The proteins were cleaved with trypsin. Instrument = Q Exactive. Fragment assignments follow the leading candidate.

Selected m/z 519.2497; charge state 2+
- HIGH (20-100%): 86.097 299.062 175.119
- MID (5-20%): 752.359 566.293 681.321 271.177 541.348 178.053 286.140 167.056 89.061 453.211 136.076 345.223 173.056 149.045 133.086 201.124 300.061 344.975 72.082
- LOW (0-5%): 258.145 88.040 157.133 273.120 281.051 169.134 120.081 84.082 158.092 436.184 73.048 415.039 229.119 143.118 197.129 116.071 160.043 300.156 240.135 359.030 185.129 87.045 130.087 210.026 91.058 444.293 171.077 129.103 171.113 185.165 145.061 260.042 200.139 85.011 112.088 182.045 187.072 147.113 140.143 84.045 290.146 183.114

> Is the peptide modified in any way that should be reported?
None to report.

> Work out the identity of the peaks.
86.097 (imm L/I); 88.040 (a1); 112.088 (imm R-NH3); 136.076 (imm Y); 143.118 (internal-GL-CO); 145.061 (a2); 157.133 (internal-LA-CO); 158.092 (y1-NH3); 171.113 (internal-GL); 173.056 (b2); 175.119 (y1); 185.129 (internal-LA); 187.072 (internal-AD); 201.124 (internal-DI-CO); 229.119 (internal-DI); 258.145 (a3); 273.120 (y2-NH3); 286.140 (b3); 290.146 (y2); 300.156 (internal-LAD); 436.184 (y3-NH3); 453.211 (y3); 566.293 (y4); 681.321 (y5); 752.359 (y6)

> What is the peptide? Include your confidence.
1. DGLADIYDR | 99%

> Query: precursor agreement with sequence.
+2.2 ppm, based on a calculated m/z of 519.2485.